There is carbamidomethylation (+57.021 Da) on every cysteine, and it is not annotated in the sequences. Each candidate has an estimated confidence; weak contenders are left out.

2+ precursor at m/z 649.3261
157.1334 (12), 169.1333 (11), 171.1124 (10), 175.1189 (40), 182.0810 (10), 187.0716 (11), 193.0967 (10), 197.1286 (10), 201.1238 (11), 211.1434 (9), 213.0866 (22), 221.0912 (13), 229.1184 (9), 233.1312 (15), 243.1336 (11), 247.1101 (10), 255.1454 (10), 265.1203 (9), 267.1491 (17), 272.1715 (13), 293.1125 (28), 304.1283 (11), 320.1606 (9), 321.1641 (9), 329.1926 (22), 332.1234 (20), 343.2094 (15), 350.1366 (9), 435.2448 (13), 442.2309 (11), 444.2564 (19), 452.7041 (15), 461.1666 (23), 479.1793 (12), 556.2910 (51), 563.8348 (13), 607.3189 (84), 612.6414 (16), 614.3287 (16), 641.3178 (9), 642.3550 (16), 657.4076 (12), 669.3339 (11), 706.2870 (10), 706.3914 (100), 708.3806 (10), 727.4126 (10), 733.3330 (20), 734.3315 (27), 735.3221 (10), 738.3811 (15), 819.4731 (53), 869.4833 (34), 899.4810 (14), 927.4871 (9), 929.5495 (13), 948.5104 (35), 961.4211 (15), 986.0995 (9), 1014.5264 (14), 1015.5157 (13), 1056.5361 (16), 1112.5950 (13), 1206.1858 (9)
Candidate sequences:
- EGYEIVYTAPR | very strong
Calculated monoisotopic mass: 1296.6350 Da | Error: +2.0 ppm | From protein: Cell division protein FtsA (ftsA, O66808) | Cleavage: one end was not made by the enzyme | Residues whose order the peaks leave open: E1-G2
Peak labels:
175.1189  y1
272.1715  y2
343.2094  y3
444.2564  y4
607.3189  y5
706.3914  y6
819.4731  y7
948.5104  y8
556.2910  y9 2+
187.0716  b2
350.1366  b3
479.1793  b4
255.1454  y2-NH3
332.1234  b3-H2O
461.1666  b4-H2O
193.0967  GY-CO internal
221.0912  GY internal
243.1336  EI internal
247.1101  YT-H2O internal
265.1203  YT internal
293.1125  YE internal

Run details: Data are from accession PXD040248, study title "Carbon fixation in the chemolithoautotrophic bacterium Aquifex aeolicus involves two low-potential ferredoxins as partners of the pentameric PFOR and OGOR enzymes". Species: Aquifex aeolicus. Sample conditions: strain: VF5; material: cells; medium: SME mineral medium with thiosulfate under H2/CO2; time: late exponential phase; extract: total protein extract (5% SDS), S-Trap digestion. Digestion: trypsin. Fragment spectra were generated by HCD and measured on Q Exactive.